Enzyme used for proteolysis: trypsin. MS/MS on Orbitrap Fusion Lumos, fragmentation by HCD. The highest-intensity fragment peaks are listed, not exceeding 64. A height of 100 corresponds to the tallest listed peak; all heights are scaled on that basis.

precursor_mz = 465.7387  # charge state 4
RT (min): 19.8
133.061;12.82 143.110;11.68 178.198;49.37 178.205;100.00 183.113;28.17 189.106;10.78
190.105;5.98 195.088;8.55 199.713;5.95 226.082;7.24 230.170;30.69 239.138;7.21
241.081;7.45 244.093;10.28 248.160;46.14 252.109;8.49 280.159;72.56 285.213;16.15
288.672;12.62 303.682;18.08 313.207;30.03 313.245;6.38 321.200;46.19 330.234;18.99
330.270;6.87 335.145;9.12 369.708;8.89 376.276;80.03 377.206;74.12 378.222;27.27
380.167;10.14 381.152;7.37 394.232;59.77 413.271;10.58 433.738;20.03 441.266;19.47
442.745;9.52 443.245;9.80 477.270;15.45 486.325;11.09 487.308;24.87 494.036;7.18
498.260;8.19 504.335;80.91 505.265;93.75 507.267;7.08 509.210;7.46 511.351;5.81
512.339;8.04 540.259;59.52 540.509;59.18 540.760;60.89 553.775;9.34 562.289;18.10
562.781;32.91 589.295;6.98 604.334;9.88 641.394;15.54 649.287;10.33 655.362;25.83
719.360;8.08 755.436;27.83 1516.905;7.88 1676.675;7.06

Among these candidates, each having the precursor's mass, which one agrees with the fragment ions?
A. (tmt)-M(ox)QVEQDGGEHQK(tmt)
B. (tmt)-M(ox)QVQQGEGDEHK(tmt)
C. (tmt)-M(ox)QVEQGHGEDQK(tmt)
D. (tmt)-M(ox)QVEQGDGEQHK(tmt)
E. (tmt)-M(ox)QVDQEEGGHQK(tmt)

The answer is E, (tmt)-M(ox)QVDQEEGGHQK(tmt). Matched b and y ion counts: 8 for A, 4 for B, 5 for C, 6 for D and 12 for E.

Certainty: 99%
Identified fragments:
505.27: b2
504.34: y2
376.28: y1
377.21: b1
321.20: y3^2
562.78: y8-17^2
230.17: intact tag
755.44: y5
378.22: y5^2
655.36: b4-64
487.31: y2-17
433.74: y6-18^2
441.27: b2-64
562.29: y8-18^2
641.39: y3
477.27: a2
486.33: y2-18
244.09: EGG internal
380.17: GGHQ internal
604.33: b3
443.25: y6^2 iso1
442.75: y6^2
369.71: y5-17^2
252.11: GGH internal
498.26: y7-18^2
719.36: b4
381.15: EGGH internal
226.08: EGG-18 internal
507.27: y7^2